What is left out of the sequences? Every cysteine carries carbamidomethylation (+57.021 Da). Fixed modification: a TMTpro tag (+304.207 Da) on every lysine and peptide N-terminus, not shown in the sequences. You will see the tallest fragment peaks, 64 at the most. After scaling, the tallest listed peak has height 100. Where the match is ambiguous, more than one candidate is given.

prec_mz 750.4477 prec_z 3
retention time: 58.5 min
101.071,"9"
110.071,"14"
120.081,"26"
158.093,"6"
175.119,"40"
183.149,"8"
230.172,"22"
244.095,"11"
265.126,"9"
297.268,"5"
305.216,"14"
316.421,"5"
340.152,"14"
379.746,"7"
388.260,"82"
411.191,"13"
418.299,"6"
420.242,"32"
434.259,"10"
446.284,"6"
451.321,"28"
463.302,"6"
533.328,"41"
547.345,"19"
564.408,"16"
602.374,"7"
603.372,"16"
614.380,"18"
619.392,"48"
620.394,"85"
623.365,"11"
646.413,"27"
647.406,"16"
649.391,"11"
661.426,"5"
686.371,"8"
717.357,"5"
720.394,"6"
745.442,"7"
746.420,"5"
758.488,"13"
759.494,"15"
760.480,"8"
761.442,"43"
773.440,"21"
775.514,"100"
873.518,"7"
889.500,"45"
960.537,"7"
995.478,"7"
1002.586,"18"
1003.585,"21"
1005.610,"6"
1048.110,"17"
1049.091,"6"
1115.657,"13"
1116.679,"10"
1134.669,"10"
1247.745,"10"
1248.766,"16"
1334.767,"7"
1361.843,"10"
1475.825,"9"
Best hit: DLLDQILMLDPAKR (confidence 99%)
Calculated mass: 2248.3110 Da; Cleavages seen: 9 of 13; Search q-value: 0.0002
Annotation: 775.514 [y4], 388.260 [y4(2+)], 889.500 [b5], 761.442 [b4], 533.328 [b2], 175.119 [y1], 420.242 [b1], 646.413 [b3], 1003.585 [b6 M+1], 1002.586 [b6], 305.216 [whole tag], 758.488 [y4-NH3], 1115.657 [b7], 244.095 [DQ internal], 1247.745 [y8], 1134.669 [y7], 101.071 [Q immonium], 379.746 [y4-NH3(2+)], 873.518 [y5-NH3], 158.093 [y1-NH3], 661.426 [y3-NH3]

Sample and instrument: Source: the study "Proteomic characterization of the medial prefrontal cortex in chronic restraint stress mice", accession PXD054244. Derived from Mus musculus. Enzyme: trypsin. Source instrument: Orbitrap Fusion Lumos.